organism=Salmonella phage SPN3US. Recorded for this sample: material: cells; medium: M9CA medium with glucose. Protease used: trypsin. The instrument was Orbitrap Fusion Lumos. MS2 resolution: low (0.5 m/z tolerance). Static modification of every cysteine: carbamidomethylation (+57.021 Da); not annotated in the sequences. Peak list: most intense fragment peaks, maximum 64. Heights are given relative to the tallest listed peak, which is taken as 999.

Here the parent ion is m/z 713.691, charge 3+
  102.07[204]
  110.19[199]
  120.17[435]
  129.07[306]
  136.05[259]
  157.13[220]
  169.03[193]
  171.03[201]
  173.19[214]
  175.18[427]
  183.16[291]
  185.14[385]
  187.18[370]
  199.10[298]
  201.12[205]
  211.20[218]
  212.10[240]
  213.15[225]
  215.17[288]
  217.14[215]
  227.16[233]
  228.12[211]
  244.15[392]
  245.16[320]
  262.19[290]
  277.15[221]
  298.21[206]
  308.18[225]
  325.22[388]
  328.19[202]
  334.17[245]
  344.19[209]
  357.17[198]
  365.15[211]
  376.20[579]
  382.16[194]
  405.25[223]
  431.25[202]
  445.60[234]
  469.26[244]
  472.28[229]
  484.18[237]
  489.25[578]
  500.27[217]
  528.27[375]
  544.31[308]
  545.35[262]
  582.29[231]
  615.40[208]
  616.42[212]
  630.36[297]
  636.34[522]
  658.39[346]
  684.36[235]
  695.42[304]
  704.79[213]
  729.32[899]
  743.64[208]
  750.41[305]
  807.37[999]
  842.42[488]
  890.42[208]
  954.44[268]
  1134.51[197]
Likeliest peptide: NPIGYLAIVDEM(ox)GNFINSR (99%)
Modifications: oxidation on M12
Chemical formula: C94H147N25O30S
Bonds covered: 14 of 18
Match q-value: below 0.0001
Measured neutral mass: 2138.051 Da
Stretches of unproven order: N1-P2, Y5-L6, V9-E11
Peak identities: 120.17 Imm-F, 136.05 Imm-Y, 157.13 y1-H2O, 175.18 y1, 212.10 b2, 244.15 y2-H2O, 262.19 y2, 308.18 b3-NH3, 325.22 b3, 365.15 b4-NH3 or b7²⁺, 376.20 y3, 382.16 b4, 472.28 y4-NH3, 489.25 y4, 630.36 a6, 636.34 y5, 658.39 b6, 695.42 b13²⁺, 729.32 b7, 750.41 y6, 807.37 y7, 842.42 b8, 954.44 y8